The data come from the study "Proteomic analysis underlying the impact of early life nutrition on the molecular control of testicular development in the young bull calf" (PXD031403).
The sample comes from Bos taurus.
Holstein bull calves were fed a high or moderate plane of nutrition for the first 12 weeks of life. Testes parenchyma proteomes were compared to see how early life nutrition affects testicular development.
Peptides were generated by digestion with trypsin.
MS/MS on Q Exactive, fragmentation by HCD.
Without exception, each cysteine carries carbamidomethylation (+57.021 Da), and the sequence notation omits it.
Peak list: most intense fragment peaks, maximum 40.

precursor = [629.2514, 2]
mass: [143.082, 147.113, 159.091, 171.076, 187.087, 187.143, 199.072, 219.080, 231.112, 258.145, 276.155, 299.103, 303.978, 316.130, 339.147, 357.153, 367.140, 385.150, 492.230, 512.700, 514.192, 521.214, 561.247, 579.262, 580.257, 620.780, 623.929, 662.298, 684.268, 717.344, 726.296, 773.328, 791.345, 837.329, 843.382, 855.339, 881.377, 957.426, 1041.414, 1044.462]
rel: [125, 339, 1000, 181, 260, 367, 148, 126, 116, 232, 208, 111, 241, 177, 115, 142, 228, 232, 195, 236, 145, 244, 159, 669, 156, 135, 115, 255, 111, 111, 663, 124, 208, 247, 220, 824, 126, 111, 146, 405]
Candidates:
* ESWEM(+15.99)SSEEK	0.99
Elemental formula: C51H76N12O23S
Precursor error: +1.2 ppm
Bonds covered: 7 of 9
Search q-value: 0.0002
Residues the ladder does not order: E1-S2, S7-E8
Assigned peaks: y1 at 147.113; y2 at 276.155; y4 at 492.230; y5 at 579.262; y6 at 726.296; y7 at 855.339; y8 at 1041.414; y8++ at 521.214; y2-H2O at 258.145; y5-H2O at 561.247; y6-CH4SO at 662.298; y7-CH4SO at 791.345; y7-H2O at 837.329; y8-NH3++ at 512.700; b2-H2O at 199.072; b3-H2O at 385.150; b4-H2O at 514.192; int(WE) at 316.130; Imm-W at 159.091